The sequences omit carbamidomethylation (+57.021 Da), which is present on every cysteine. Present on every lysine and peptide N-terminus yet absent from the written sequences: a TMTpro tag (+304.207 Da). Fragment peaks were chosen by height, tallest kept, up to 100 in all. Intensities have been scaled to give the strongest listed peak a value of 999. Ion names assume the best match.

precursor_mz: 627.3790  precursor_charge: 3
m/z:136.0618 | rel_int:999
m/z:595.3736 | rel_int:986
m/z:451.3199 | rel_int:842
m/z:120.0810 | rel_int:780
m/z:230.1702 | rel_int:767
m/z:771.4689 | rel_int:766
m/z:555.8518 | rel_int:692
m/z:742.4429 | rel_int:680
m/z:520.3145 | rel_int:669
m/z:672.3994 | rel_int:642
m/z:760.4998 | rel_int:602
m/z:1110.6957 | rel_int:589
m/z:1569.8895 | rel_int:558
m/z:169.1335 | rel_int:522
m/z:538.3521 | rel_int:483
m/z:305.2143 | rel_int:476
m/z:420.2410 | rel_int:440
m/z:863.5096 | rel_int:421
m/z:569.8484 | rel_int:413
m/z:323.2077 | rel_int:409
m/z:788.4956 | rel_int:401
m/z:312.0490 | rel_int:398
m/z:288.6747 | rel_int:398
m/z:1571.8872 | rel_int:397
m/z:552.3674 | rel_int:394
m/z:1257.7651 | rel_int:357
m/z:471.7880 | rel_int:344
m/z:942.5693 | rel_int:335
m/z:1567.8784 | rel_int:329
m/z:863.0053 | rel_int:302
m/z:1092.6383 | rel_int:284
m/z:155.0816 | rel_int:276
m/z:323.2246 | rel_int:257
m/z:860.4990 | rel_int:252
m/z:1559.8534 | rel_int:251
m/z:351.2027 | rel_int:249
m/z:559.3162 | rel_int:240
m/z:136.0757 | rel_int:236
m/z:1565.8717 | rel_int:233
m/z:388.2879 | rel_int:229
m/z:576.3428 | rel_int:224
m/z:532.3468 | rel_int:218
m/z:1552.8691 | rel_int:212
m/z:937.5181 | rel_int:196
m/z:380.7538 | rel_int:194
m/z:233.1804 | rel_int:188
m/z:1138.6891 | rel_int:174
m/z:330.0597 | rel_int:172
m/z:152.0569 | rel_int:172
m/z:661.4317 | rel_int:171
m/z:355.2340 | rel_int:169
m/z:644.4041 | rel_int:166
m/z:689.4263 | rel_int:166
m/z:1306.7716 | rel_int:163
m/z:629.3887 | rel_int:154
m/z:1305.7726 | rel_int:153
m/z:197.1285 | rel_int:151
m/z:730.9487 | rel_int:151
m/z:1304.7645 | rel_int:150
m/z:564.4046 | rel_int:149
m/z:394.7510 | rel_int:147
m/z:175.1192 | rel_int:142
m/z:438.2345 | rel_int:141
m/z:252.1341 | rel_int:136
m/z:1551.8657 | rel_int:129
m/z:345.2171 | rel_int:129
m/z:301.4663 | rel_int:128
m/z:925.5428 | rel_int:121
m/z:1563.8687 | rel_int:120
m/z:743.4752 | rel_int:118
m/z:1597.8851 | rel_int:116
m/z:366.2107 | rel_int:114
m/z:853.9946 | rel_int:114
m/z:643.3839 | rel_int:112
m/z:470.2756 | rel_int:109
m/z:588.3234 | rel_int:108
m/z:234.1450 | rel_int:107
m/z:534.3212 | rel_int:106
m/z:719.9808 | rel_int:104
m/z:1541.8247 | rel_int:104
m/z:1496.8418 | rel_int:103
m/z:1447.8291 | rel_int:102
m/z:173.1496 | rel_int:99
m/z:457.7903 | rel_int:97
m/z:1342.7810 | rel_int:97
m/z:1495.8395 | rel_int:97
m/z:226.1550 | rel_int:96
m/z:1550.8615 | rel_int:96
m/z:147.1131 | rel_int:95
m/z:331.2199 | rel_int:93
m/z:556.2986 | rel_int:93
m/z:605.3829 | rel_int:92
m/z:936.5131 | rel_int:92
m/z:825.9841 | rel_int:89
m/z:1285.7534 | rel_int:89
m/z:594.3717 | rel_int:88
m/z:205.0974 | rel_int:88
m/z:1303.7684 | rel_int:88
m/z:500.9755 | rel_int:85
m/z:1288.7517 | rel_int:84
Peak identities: 451.3199 (y1+ +K), 538.3521 (y2+ +S), 595.3736 (y3+ +G), 742.4429 (y4+ +F), 1092.6383 (y8+), 730.9487 (y11++ +RLV), 420.2410 (b1+ +D), 576.3428 (b2+ +R), 288.6747 (b2++), 689.4263 (b3+ +L), 345.2171 (b3++), 788.4956 (b4+ +V), 394.7510 (b4++), 942.5693 (b6+ +PG), 471.7880 (b6++), 520.3145 (b7++ +P), 1138.6891 (b8+ +V), 569.8484 (b8++), 1285.7534 (b9+ +F), 643.3839 (b9++), 1342.7810 (b10+ +G), 559.3162 (b2-NH3+), 672.3994 (b3-NH3+), 771.4689 (b4-NH3+), 925.5428 (b6-NH3+), 661.4317 (a3+), 760.4998 (a4+), 1110.6957 (a8+), 1257.7651 (a9+), 252.1341 (int(PGP)), 351.2027 (int(VPGP)), 120.0810 (immonium F), 305.2143 (tag ion)
Sequence: DRLVPGPVFGSK
Certainty: very strong
Calculated monoisotopic mass: 1879.1177 Da | Mass error: -1.3 ppm | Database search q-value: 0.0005 | Protein: Vesicular integral-membrane protein VIP36 (Lman2, Q9DBH5) | Location: 142-153 | Species: Mus musculus | Measured neutral mass: 1879.115 Da | Residues whose order the peaks leave open: P5-G6

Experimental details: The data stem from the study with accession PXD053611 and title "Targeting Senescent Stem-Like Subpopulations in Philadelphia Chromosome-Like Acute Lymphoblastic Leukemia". The sample was obtained from Mus musculus. The sample: run type: fraction series; material: leukemia cells from xenograft; health: CRLF2-rearranged Ph-like B-cell acute lymphoblastic leukemia; treatment: ruxolitinib in vivo; extract: TiO2 phosphopeptide enrichment; mixed channels: ruxolitinib 0, 3, 7, 28, 56 days in two xenograft models; fraction: 2. The enzyme used for digestion was trypsin. MS2 spectra: HCD, acquired on Q Exactive HF.